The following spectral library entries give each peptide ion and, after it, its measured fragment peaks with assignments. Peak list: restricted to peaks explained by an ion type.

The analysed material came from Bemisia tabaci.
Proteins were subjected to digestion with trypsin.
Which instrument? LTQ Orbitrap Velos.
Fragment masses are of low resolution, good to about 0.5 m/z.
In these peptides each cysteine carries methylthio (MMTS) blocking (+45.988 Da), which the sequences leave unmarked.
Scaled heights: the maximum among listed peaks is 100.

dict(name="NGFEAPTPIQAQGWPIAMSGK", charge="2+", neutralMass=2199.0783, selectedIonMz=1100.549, msms=[(703.4, 100, "y7"), (704.4, 17, "y7 iso1"), (742.6, 18, "y14++"), (841.5, 49, "y16++"), (877.1, 73, "y17++"), (889.5, 18, "y8"), (910.4, 11, "b9-NH3"), (927.4, 18, "b9"), (946.4, 38, "y9"), (1055.3, 19, "b10"), (1057.4, 11, "y10-NH3"), (1074.6, 20, "y10"), (1145.4, 33, "y11"), (1146.5, 16, "y11 iso1"), (1254.4, 21, "b12"), (1256.5, 15, "y12-NH3"), (1273.4, 47, "y12"), (1479.5, 14, "b14-H2O"), (1480.5, 38, "b14-NH3"), (1483.6, 77, "y14"), (1484.6, 47, "y14 iso1"), (1497.5, 54, "b14"), (1498.5, 31, "b14 iso1"), (1681.6, 90, "y16"), (1682.7, 66, "y16 iso1"), (1752.7, 14, "y17"), (1909.8, 14, "b18"), (1910.8, 14, "b18 iso1")])
Match confidence: very high, 99%

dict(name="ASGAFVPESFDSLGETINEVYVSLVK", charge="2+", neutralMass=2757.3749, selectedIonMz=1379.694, msms=[(446.4, 8, "y4"), (515.2, 13, "b6-H2O"), (533.3, 10, "b6"), (545.3, 4, "y5"), (708.4, 18, "y6"), (709.5, 5, "y6 iso1"), (807.6, 6, "y7"), (936.5, 3, "y8"), (975.5, 4, "b10-H2O"), (1050.4, 28, "y9"), (1051.5, 14, "y9 iso1"), (1104.6, 21, "y20-H2O++"), (1108.4, 4, "b11"), (1113.7, 100, "y20++"), (1162.9, 9, "y21++"), (1163.6, 24, "y10"), (1164.7, 6, "y10 iso1"), (1195.5, 5, "b12"), (1264.6, 29, "y11"), (1265.5, 18, "y11 iso1"), (1290.4, 9, "b13-H2O"), (1291.4, 7, "b13-H2O iso1"), (1308.5, 14, "b13"), (1309.5, 10, "b13 iso1"), (1393.5, 6, "y12"), (1394.6, 5, "y12 iso1"), (1450.6, 83, "y13"), (1451.6, 40, "y13 iso1"), (1476.4, 4, "b15-H2O"), (1494.5, 11, "b15"), (1495.5, 6, "b15 iso1"), (1563.7, 16, "y14"), (1564.8, 13, "y14 iso1"), (1595.6, 5, "b16"), (1596.6, 4, "b16 iso1"), (1650.6, 23, "y15"), (1651.8, 26, "y15 iso1"), (1690.7, 6, "b17-H2O"), (1708.6, 4, "b17"), (1765.7, 20, "y16"), (1766.8, 12, "y16 iso1"), (1912.7, 7, "y17"), (1913.7, 8, "y17 iso1"), (1999.7, 8, "y18")])
Match confidence: very high, 99%

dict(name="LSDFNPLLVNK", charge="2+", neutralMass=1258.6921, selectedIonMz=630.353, msms=[(261.3, 16, "y2"), (435.3, 12, "a4"), (463.4, 7, "b4"), (473.4, 14, "y4"), (549.2, 6, "a5"), (559.3, 7, "b5-H2O"), (560.2, 12, "b5-NH3"), (577.2, 24, "b5"), (621.0, 100, "precursor-H2O++"), (683.4, 71, "y6"), (684.5, 21, "y6 iso1"), (770.4, 7, "b7-NH3"), (787.4, 9, "b7"), (797.5, 40, "y7"), (798.5, 12, "y7 iso1"), (883.4, 6, "b8-NH3"), (900.4, 14, "b8"), (901.4, 7, "b8 iso1"), (944.5, 11, "y8"), (945.5, 7, "y8 iso1"), (981.5, 5, "b9-H2O"), (982.5, 7, "b9-NH3"), (999.4, 23, "b9"), (1000.4, 12, "b9 iso1"), (1059.4, 28, "y9"), (1060.4, 11, "y9 iso1"), (1146.4, 6, "y10")])
Match confidence: very high, 99%